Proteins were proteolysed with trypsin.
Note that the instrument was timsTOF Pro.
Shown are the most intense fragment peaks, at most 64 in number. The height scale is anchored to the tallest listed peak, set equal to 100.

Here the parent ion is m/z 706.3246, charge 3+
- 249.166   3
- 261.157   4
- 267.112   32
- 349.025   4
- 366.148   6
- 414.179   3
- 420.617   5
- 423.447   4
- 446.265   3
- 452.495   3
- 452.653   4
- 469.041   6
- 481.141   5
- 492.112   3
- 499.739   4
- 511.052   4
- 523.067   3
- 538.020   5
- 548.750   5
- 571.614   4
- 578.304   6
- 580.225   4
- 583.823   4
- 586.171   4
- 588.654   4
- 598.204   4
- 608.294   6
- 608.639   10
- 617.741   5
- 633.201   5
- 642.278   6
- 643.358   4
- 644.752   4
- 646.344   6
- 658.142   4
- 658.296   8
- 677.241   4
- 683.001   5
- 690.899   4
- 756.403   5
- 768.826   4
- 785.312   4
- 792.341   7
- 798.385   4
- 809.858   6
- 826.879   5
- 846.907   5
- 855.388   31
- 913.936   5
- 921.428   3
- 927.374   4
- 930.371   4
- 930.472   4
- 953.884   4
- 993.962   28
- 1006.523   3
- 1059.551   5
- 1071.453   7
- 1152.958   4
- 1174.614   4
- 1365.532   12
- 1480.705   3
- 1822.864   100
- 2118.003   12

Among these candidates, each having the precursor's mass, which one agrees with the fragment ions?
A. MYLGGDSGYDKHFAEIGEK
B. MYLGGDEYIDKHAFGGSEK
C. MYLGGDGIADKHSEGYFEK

A, i.e. MYLGGDSGYDKHFAEIGEK.

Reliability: secure
Marked peaks: a2 (267.112); y4 (446.265); y10-18(2+) (578.304); y17(3+) (608.294); y6 (646.344); y14(2+) (798.385); y15(2+) (826.879); y16(2+) (855.388); b17(2+) (921.428); y8 (930.472); y13 (1480.705); y17 (1822.864)